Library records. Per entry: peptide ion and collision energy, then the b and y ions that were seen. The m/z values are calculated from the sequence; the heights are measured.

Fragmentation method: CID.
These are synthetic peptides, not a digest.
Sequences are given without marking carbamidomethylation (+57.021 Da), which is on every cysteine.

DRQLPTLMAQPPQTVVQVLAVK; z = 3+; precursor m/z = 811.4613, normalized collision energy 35
246.1812:1 (y2)
257.1426:1 (b4(2+))
265.1891:1 (y5(2+))
272.1353:1 (b2)
317.2183:1 (y3)
329.2183:1 (y6(2+))
356.1928:1 (b6(2+))
400.1939:1 (b3)
412.7349:1 (b7(2+))
428.2867:1 (y8(2+))
430.3024:2 (y4)
478.2551:5 (b8(2+))
513.2780:11 (b4)
513.7737:11 (b9(2+))
529.3708:2 (y5)
577.8030:10 (b10(2+))
591.3663:3 (y11(2+))
610.3307:1 (b5)
626.3293:6 (b11(2+))
639.8926:100 (y12(2+))
657.4294:2 (y6)
711.3784:3 (b6)
739.4405:5 (y14(2+))
756.4978:8 (y7)
789.4089:13 (b14(2+))
824.4625:6 (b7)
838.9431:3 (b15(2+))
855.5662:3 (y8)
861.5027:4 (y16(2+))
888.4773:2 (b16(2+))
952.5065:4 (b17(2+))
955.5030:7 (b8)
956.6139:5 (y9)
960.5530:7 (y18(2+))
1002.0408:3 (b18(2+))
1026.5400:4 (b9)
1058.5828:8 (b19(2+))
1084.6725:2 (y10)
1143.6356:4 (b21(2+))
1154.5986:35 (b10)
1181.7252:6 (y11)
1251.6514:1 (b11)
1278.7780:19 (y12)
1348.7042:1 (b12)
1406.8365:1 (y13)
1476.7628:2 (b13)
1477.8737:1 (y14)
1577.8104:1 (b14)

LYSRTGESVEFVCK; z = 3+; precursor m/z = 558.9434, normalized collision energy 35
277.1438:8 (y4(2+))
277.1547:8 (b2)
307.1435:5 (y2)
311.1714:1 (b5(2+))
364.1867:1 (b3)
391.1993:2 (y6(2+))
404.2034:4 (b7(2+))
406.2119:6 (y3)
434.7153:3 (y7(2+))
447.7194:2 (b8(2+))
497.2536:14 (b9(2+))
499.2366:3 (y8(2+))
520.2878:3 (b4)
527.7473:6 (y9(2+))
553.2803:28 (y4)
561.7749:1 (b10(2+))
578.2712:1 (y10(2+))
621.3355:2 (b5)
635.3091:6 (b11(2+))
656.3217:2 (y11(2+))
678.3569:1 (b6)
682.3229:39 (y5)
684.8433:5 (b12(2+))
699.8377:100 (y12(2+))
764.8586:5 (b13(2+))
781.3694:25 (y13(2+))
781.3913:25 (y6)
807.3995:6 (b7)
868.4233:3 (y7)
894.4316:6 (b8)
993.5000:3 (b9)
997.4659:1 (y8)
1054.4874:1 (y9)
1122.5426:1 (b10)
1155.5350:1 (y10)
1269.6110:1 (b11)
1368.6794:1 (b12)

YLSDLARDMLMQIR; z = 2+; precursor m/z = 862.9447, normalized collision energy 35
277.1547:2 (b2)
288.2030:2 (y2)
364.1867:2 (b3)
410.2216:1 (b7(2+))
416.2616:6 (y3)
467.7351:1 (b8(2+))
479.2137:4 (b4)
533.2553:4 (b9(2+))
547.3021:11 (y4)
567.2996:9 (y9(2+))
592.2977:4 (b5)
623.8416:100 (y10(2+))
655.3176:3 (b11(2+))
660.3862:13 (y5)
663.3348:6 (b6)
681.3550:10 (y11(2+))
724.8710:7 (y12(2+))
775.8889:7 (b13(2+))
781.4131:6 (y13(2+))
791.4266:77 (y6)
819.4359:29 (b7)
906.4536:24 (y7)
934.4629:55 (b8)
1062.5547:3 (y8)
1065.5034:8 (b9)
1133.5918:3 (y9)
1178.5874:17 (b10)
1246.6759:1 (y10)
1309.6279:20 (b11)
1361.7028:1 (y11)
1437.6865:13 (b12)
1448.7349:1 (y12)
1550.7705:16 (b13)
1561.8188:1 (y13)

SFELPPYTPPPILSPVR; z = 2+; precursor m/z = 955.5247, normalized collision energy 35
274.1874:1 (y2)
364.1503:2 (b3)
371.2401:1 (y3)
439.7766:1 (y8(2+))
458.2722:2 (y4)
477.2344:3 (b4)
488.3029:2 (y9(2+))
538.8268:1 (y10(2+))
571.3562:1 (y5)
574.2871:2 (b5)
620.3585:1 (y11(2+))
668.8848:1 (y12(2+))
671.3399:1 (b6)
684.4403:1 (y6)
717.4112:100 (y13(2+))
773.9532:8 (y14(2+))
781.4930:1 (y7)
834.4033:5 (b7)
838.4745:1 (y15(2+))
878.5458:2 (y8)
912.0087:1 (y16(2+))
935.4509:42 (b8)
975.5986:64 (y9)
1032.5037:1 (b9)
1076.6462:8 (y10)
1129.5564:1 (b10)
1226.6093:1 (b11)
1239.7096:1 (y11)
1336.7623:7 (y12)
1339.6932:1 (b12)
1433.8151:16 (y13)
1452.7773:1 (b13)
1539.8093:1 (b14)
1546.8992:1 (y14)
1675.9418:1 (y15)
1735.9305:1 (b16)

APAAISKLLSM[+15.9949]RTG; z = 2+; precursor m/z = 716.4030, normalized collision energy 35
240.1343:16 (b3)
311.1714:25 (b4)
320.1949:1 (b7(2+))
333.1881:7 (y3)
397.2155:7 (y7(2+))
424.2554:33 (b5)
433.2789:1 (b9(2+))
461.2629:2 (y8(2+))
480.2235:10 (y4)
511.2875:11 (b6)
550.3126:3 (b11(2+))
561.3210:12 (y10(2+))
567.2555:59 (y5)
596.8395:38 (y11(2+))
628.3632:33 (b12(2+))
632.3581:16 (y12(2+))
639.3824:29 (b7)
678.8870:41 (b13(2+))
680.3396:95 (y6)
752.4665:34 (b8)
793.4236:73 (y7)
865.5505:52 (b9)
921.5186:31 (y8)
952.5826:11 (b10)
1008.5507:100 (y9)
1099.6180:4 (b11)
1121.6348:28 (y10)
1192.6719:10 (y11)
1255.7191:1 (b12)
1263.7090:8 (y12)
1360.7617:1 (y13)

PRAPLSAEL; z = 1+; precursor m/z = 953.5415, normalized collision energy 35
325.1983:9 (b3)
332.1816:1 (y3)
419.2137:2 (y4)
422.2510:3 (b4)
532.2977:1 (y5)
535.3351:5 (b5)
622.3671:5 (b6)
629.3505:18 (y6)
693.4042:14 (b7)
700.3876:15 (y7)
822.4468:100 (b8)
856.4887:7 (y8)